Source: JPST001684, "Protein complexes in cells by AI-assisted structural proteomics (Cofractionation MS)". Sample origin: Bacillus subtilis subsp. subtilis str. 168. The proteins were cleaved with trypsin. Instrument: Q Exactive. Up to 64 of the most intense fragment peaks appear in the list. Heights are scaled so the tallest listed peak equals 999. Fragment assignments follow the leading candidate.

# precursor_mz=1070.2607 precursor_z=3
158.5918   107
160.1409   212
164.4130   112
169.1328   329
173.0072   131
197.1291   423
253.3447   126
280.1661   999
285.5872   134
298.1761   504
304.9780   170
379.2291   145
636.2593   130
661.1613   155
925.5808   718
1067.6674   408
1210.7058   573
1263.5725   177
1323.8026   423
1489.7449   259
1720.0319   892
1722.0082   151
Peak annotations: {"925.5808": "y(8)", "1067.6674": "y(10)", "1210.7058": "y(11)", "1323.8026": "y(12)", "1720.0319": "y(16)", "1263.5725": "b(12)", "1489.7449": "b(14)", "169.1328": "PV-CO internal", "197.1291": "PV internal", "280.1661": "PVT-H2O internal", "298.1761": "PVT internal"}
Plausible peptides:
  IGMTQVFAENGDLIPVTVIE(+14.02)AAPNVVLQKK, probability 0.40
Measured neutral mass: 3207.760 Da